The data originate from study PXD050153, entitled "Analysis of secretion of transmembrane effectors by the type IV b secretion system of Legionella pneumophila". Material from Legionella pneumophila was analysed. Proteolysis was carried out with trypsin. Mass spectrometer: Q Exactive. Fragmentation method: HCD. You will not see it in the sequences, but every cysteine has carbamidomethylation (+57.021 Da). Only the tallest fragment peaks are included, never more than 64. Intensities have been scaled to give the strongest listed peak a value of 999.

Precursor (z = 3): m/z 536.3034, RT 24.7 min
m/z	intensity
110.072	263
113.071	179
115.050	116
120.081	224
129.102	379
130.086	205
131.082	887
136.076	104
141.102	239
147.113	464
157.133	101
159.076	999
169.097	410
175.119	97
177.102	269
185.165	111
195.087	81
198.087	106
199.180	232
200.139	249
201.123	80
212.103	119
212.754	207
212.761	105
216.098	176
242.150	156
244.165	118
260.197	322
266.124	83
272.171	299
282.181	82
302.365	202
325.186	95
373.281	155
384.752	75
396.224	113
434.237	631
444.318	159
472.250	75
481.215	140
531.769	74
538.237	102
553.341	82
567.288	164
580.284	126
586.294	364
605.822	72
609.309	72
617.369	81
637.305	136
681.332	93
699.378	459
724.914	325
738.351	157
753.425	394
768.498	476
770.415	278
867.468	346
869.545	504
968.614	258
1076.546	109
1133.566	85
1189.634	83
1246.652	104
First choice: TGGGTAGHVTPNIALIK (99%)
Chemical formula: C70H119N21O22
Calculated mass: 1605.8839 Da
Backbone bonds with an ion: 12 of 16
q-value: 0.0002
Protein match: UDP-N-acetylglucosamine--N-acetylmuramyl-(pentapeptide) pyrophosphoryl-undecaprenol N-acetylglucosamine transferase (murG, Q5ZXC4)
Organism: Legionella pneumophila
Neutral mass: 1605.888 Da
Cleavage: one end was not made by the enzyme
Order taken from the database: G4-T5, A6-G7, P11-I13
Fragment ions:
ion	m/z
y1+	147.113
y2+	260.197
y3+	373.281
y4+	444.318
y7+	768.498
y7++	384.752
y8+	869.545
y9+	968.614
y10++	553.341
y12++	617.369
y15++	724.914
y16++	753.425
b2+	159.076
b3+	216.098
b9+	738.351
y1-H2O+	129.102
y1-NH3+	130.086
b3-H2O+	198.087
a2+	131.082
GG internal	115.050
GH internal	195.087
VT internal	201.123
PN internal	212.103
AGH internal	266.124
PNI internal	325.186
PNIA internal	396.224
immonium H	110.072